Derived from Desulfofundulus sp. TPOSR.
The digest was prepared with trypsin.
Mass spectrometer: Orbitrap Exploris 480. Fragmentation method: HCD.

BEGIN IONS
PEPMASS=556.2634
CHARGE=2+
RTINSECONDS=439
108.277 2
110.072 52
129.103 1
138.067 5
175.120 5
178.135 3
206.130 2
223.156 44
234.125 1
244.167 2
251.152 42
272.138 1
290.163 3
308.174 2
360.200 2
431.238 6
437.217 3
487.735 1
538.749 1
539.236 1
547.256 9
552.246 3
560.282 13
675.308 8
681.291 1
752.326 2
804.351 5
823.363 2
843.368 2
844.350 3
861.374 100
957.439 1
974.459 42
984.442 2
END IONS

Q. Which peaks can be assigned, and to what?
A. 175.120 = y1 +R, 360.200 = y3 +AN, 431.238 = y4 +A, 560.282 = y5 +E, 675.308 = y6 +D, 804.351 = y7 +E, 861.374 = y8 +G, 974.459 = y9 +L, 487.735 = y9²⁺, 251.152 = b2 +HL, 308.174 = b3 +G, 437.217 = b4 +E, 552.246 = b5 +D, 681.291 = b6 +E, 752.326 = b7 +A, 823.363 = b8 +A, 272.138 = y2-NH3, 843.368 = y8-H2O, 844.350 = y8-NH3, 957.439 = y9-NH3, 290.163 = b3-H2O, 223.156 = a2, 547.256 = p-H2O²⁺, 110.072 = imm. H

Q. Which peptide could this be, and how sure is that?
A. HLGEDEAANR
Probability correct: 99%
Other contenders: n/a

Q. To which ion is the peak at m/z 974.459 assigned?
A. The peak at m/z 974.459 is y9: the last 9 residues (LGEDEAANR), charge 1+.

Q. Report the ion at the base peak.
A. You are looking at y8 at m/z 861.374, which corresponds to the last 8 residues (GEDEAANR), charge 1+.

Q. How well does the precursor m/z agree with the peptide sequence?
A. We calculate m/z 556.2600, so the error is +6.2 ppm.

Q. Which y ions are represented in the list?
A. y1, y3, y4, y5, y6, y7, y8 and y9.